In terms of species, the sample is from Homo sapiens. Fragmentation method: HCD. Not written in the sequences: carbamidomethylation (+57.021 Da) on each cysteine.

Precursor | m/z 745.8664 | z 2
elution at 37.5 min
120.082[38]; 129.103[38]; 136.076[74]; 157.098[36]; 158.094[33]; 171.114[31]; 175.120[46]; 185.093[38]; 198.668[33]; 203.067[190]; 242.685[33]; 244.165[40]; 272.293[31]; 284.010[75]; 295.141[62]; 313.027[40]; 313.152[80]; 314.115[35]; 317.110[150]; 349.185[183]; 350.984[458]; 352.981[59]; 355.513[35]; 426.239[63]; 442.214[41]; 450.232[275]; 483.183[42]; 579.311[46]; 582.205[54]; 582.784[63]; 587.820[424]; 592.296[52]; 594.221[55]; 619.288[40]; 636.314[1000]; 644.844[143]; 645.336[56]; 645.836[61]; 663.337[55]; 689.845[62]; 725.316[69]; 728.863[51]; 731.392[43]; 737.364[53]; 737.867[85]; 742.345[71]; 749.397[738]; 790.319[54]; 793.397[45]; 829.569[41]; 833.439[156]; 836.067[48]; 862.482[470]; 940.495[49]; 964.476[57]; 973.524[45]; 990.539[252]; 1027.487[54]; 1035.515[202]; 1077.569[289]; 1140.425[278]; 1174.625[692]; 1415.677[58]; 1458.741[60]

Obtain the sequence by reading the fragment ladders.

The precursor sits at m/z 745.8664 with charge 2+, so the neutral mass is 1489.718 Da.

y ladder, starting at 19.018 for water plus a proton, read from the C-terminus:
y1 175.120: +156.102 = R
y3 349.185: +174.065 = a mass that would fit S + S
y4 450.232: +101.047 = T
y5 636.314: +186.082 = W
y6 749.397: +113.083 = L/I
y7 862.482: +113.085 = L/I
y8 990.539: +128.057 = Q
y9 1077.569: +87.030 = S
y10 1174.625: +97.056 = P
Step from the last y ion to MH+: 316.10 = an unread stretch

b series, reading in from the N-terminus, initial value a proton (1.007):
b2 203.067: +202.060 = tentatively A + M, or D + S, order unknown
b3 317.110: +114.043 = N
b 742.345: +425.235 = an unread stretch

So far the sequence reads [202.060]NPSQLLWT[174.065]R, with masses in place of the unread parts. L stands for leucine or isoleucine, which have the same mass.

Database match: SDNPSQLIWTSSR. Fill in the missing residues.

The gap of 202.060 is SD, calculated 202.059.
The gap of 174.065 is SS, calculated 174.064.
Calculated mass 1489.716 Da; observed 1489.718 Da.

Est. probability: 0.99
Marked peaks: PS-28 internal at 157.098 | y1-17 at 158.094 | y1 at 175.120 | PS internal at 185.093 | b2 at 203.067 | PSQ-18 internal at 295.141 | PSQ internal at 313.152 | b3 at 317.110 | y3 at 349.185 | PSQL internal at 426.239 | y4 at 450.232 | b5-18 at 483.183 | y10-17^2 at 579.311 | y10^2 at 587.820 | y5-17 at 619.288 | y5 at 636.314 | y11^2 at 644.844 | b7-17 at 725.316 | y6-18 at 731.392 | prec-17^2 at 737.364 | prec-17^2 iso1 at 737.867 | b7 at 742.345 | y6 at 749.397 | y7 at 862.482 | y8-17 at 973.524 | y8 at 990.539 | y9 at 1077.569 | y10 at 1174.625